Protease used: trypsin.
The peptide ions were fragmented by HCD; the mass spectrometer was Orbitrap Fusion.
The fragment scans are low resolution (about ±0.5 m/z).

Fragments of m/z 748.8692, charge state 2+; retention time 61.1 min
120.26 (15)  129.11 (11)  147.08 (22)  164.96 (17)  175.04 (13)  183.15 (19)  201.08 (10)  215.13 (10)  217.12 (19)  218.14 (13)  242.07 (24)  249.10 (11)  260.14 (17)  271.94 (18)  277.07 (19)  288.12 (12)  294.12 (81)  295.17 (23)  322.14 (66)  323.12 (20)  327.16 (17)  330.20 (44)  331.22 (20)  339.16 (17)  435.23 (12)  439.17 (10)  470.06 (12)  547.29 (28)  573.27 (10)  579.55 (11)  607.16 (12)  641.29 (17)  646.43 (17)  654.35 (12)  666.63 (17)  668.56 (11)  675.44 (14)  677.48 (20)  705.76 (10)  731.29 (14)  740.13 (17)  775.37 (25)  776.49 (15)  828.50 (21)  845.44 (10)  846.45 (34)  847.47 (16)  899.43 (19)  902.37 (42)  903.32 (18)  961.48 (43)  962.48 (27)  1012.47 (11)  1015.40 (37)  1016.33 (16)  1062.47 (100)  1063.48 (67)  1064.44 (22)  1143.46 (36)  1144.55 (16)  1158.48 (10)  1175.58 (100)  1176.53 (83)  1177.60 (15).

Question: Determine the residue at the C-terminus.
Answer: Lysine [K].

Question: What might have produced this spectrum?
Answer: FC(pam)LTDAEVSELAK, 90%

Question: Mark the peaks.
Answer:
y1-H2O	129.11
y1	147.08
y2-NH3	201.08
y2	218.14
a2	294.12
b2	322.14
y3	331.22
b3	435.23
y5	547.29
y6	646.43
y12(2+)	675.44
precursor-H2O(2+)	740.13
y7	775.37
y7 13C	776.49
y8	846.45
y8 13C	847.47
y9	961.48
y9 13C	962.48
y10	1062.47
y10 13C	1063.48
y11	1175.58
y11 13C	1176.53